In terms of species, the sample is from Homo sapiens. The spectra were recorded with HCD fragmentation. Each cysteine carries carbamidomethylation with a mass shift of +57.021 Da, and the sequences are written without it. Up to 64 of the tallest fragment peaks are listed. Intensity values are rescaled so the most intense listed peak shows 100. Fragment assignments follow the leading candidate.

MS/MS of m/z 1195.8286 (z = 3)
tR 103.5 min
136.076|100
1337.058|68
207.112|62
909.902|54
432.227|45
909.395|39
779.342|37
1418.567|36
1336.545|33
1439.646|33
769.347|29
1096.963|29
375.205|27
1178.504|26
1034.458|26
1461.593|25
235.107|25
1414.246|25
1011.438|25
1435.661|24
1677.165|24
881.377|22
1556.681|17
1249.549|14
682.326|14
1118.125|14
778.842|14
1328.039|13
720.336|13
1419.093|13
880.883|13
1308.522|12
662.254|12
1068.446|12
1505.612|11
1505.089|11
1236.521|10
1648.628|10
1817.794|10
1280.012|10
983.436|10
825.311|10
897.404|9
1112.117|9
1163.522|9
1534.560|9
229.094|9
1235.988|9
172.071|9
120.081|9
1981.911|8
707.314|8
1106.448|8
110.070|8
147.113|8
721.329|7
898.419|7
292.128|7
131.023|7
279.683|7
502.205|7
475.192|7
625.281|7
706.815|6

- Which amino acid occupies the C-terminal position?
  Lysine [K].

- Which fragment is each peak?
  147.113 y1; 375.205 y3; 432.227 y4; 682.326 y6; 769.347 y7; 897.404 y8; 1034.458 y9; 1249.549 y11; 625.281 y11^2; 706.815 y12^2; 1556.681 y14; 778.842 y14^2; 880.883 y16^2; 1817.794 y17; 909.395 y17^2; 1011.438 y19^2; 1068.446 y20^2; 1096.963 y21^2; 1178.504 y22^2; 1336.545 y26^2; 1461.593 y28^2; 1505.089 y29^2; 235.107 b2; 292.128 b3; 1328.039 y26-NH3^2; 502.205 b7-H2O; 207.112 a2; 172.071 int GN; 229.094 int GNG; 110.070 Imm-H; 120.081 Imm-F; 136.076 Imm-Y; 707.314 y12^2 M+1; 881.377 y16^2 M+1; 909.902 y17^2 M+1; 1337.058 y26^2 M+1

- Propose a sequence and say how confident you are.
  AYGGGGGGSSYGGSDYGNGFGGFGSYSQHQSSYGPMK
Estimated confidence: 99%

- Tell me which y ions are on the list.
  y1, y3, y4, y6, y7, y8, y9, y11, y12, y14, y16, y17, y19, y20, y21, y22, y26, y28 and y29.

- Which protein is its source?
  Heterogeneous nuclear ribonucleoprotein A0 (HNRNPA0, Q13151), residues 233 to 269.

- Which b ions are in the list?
  b2 and b3.

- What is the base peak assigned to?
  For m/z 136.076, the assignment is Imm-Y: the immonium ion of tyrosine.